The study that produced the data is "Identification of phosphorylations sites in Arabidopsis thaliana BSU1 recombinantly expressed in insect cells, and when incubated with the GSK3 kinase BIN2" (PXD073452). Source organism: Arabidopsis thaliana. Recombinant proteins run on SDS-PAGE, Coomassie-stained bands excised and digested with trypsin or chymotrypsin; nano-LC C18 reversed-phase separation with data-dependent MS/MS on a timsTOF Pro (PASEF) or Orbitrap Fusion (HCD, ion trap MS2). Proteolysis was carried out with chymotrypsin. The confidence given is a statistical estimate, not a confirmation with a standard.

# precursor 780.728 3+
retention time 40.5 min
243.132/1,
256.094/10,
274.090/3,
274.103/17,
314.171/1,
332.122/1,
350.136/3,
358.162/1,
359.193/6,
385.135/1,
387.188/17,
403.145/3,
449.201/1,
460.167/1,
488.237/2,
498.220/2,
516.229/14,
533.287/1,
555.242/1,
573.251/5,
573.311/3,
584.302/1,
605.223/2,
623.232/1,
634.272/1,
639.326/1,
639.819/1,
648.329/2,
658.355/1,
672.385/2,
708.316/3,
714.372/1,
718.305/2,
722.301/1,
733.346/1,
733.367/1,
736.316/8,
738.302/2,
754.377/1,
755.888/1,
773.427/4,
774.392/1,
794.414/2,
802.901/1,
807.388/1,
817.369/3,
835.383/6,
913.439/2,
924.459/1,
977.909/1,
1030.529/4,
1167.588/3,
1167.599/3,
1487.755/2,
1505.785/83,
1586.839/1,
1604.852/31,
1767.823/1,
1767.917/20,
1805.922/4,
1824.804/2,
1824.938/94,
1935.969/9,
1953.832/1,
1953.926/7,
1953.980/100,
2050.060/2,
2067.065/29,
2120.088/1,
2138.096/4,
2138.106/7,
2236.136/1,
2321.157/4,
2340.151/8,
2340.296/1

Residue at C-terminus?
Leucine or isoleucine, i.e. L/I.

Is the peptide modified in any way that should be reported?
No modifications to list.

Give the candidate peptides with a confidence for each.
DSAIEGYVPLQHGAETVGNRGGL
Chance of being right: 99%
Alternative assignments: none found

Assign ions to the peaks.
  1953.980 y_19+
  1824.938 y_18+
  1505.785 y_15+
  1604.852 y_16+
  2067.065 y_20+
  1767.917 y_17+
  387.188 b_4+
  274.103 b_3+
  516.229 b_5+
  256.094 b_3-H2O+
  1935.969 y_19-H2O+
  2340.151 p+
  736.316 b_7+
  835.383 b_8+
  359.193 a_4+
  573.251 b_6+
  2138.096 y_21+
  1030.529 y_11+
  773.427 y_8+
  350.136 int EGY
  708.316 a_7+
  817.369 b_8-H2O+
  573.311 y_6+
  1167.588 y_12+
  672.385 y_7+
  718.305 b_7-H2O+
  498.220 b_5-H2O+
  488.237 a_5+
  648.329 y_13++
  794.414 y_16-NH3++
  533.287 int PLQHG
  639.819 y_13-NH3++
  807.388 a_8+
  584.302 y_12++
  1586.839 y_16-H2O+
  449.201 int EGYV
  555.242 b_6-H2O+
  332.122 int EGY-H2O
  314.171 int AIE
  639.326 y_13-H2O++
  2120.088 y_21-H2O+
  243.132 int IE

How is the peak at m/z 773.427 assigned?
The peak at m/z 773.427 is assigned to y_8+, which represents the last 8 residues (TVGNRGGL), charge 1+.

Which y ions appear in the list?
y6, y7, y8, y11, y12, y13, y15, y16, y17, y18, y19, y20 and y21.

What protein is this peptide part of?
Serine/threonine-protein phosphatase BSU1 (BSU1, Q9LR78), residues 417 to 439; the same sequence is also encoded elsewhere (other genes: 2).

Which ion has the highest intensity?
The peak at m/z 1953.980 is the ion y_19+, which here means the last 19 residues (EGYVPLQHGAETVGNRGGL), charge 1+.